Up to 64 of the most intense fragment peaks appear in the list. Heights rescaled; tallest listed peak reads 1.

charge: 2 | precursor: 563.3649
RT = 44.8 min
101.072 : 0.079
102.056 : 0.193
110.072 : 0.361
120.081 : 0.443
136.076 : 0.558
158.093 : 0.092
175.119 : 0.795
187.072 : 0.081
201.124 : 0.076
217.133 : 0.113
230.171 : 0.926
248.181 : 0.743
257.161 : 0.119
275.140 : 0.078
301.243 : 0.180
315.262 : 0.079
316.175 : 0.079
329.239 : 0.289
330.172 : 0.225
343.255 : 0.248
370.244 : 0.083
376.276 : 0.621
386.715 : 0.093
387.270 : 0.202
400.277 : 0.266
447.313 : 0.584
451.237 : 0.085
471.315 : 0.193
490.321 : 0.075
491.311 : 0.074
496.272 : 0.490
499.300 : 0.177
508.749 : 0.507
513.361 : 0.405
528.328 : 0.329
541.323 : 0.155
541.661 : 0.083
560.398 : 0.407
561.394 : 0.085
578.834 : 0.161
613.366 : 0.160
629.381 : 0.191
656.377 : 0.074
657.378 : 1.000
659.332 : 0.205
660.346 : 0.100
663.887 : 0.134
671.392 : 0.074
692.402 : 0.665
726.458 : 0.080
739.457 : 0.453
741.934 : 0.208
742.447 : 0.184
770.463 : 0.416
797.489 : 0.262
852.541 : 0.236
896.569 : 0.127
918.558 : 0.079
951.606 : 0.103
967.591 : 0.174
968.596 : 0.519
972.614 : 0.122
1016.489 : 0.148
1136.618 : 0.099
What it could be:
1. [TMT6plex]-VALPELVR (prob. 99%)
Formula: C49[13C]4H93N12[15N]O13 | Calculated mass: 1124.7120 Da | Precursor error: +2.9 ppm | Matched intensity: 29% | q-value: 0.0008 | Protein match: Ubiquitin carboxyl-terminal hydrolase (Usp5, A6ILL7) | Location: 517-524 | Order taken from the database: P4-E5
Peak identities: imm. E (102.06), y1-NH3 (158.09), y1 (175.12), intact tag (230.17), y2-NH3 (257.16), a1 (301.24), b1 (329.24), y3-NH3 (370.24), y3 (387.27), b2 (400.28), b3 (513.36), y5 (613.37), y6 (726.46), b5 (739.46), y7 (797.49), b6 (852.54), b7 (951.61)

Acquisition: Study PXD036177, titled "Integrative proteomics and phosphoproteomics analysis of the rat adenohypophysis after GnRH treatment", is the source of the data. Taxonomy: Rattus norvegicus. The sample: material: adenohypophysis; multiplexed conditions: negative control and GnRH (gonadorelin) treated. Protein cleavage by trypsin. Acquired on Q Exactive HF with HCD.